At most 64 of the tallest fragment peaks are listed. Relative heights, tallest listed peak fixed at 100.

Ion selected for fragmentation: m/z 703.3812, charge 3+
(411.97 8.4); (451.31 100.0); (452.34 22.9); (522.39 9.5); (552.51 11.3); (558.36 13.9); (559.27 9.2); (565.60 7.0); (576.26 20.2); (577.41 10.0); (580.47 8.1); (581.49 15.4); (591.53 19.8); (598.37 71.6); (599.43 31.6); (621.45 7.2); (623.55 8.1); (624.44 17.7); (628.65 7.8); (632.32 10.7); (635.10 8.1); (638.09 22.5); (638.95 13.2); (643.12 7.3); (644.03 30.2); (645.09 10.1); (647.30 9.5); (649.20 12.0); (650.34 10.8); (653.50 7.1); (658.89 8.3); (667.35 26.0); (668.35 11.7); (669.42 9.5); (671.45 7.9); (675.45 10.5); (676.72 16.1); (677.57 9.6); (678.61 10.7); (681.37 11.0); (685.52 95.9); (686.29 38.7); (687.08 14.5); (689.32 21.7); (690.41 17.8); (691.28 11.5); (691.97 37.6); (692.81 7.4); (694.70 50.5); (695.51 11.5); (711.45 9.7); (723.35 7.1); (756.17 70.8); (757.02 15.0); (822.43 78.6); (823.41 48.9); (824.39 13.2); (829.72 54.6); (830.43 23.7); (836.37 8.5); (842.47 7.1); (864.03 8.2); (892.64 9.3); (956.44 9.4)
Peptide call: [TMTpro]-AEM[Oxidation]AVPDFSELFK[TMTpro] (90%)
Modifications: a TMTpro tag on the N-terminus, oxidation on M3 and a TMTpro tag on K13
Molecular formula: C84[13C]14H152N16[15N]4O28S
Theoretical neutral mass: 2107.1157 Da
Error: +2.9 ppm
Intensity explained: 42%
Bonds covered: 6 of 12
Protein: Endoplasmic reticulum transmembrane helix translocase (Atp13a1, A6KAB6)
Residues: 221-233
Protein's organism: Rattus norvegicus
Residues whose order the peaks leave open: A1-A4, P6-F8, S9-E10
Peak annotations: 451.31 (y1), 452.34 (y1 13C), 591.53 (b8^2), 598.37 (y2), 599.43 (y2 13C), 635.10 (b9^2 or y8-H2O^2), 644.03 (y8^2), 711.45 (y3), 723.35 (b4), 756.17 (b11^2), 822.43 (b5), 823.41 (b5 13C), 829.72 (b12^2)

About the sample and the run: Taxonomy: Rattus norvegicus. Experimental condition: strain: Sprague Dawley; material: supraoptic nucleus (neuronal cell bodies); group: treatments mixed within TMT plex: control and 48 h water deprivation; fraction: 12. The peptides result from digestion with trypsin. Instrument: Orbitrap Fusion Lumos (fragmentation by CID). Fragments were measured at unit resolution, so match them within 0.5 m/z.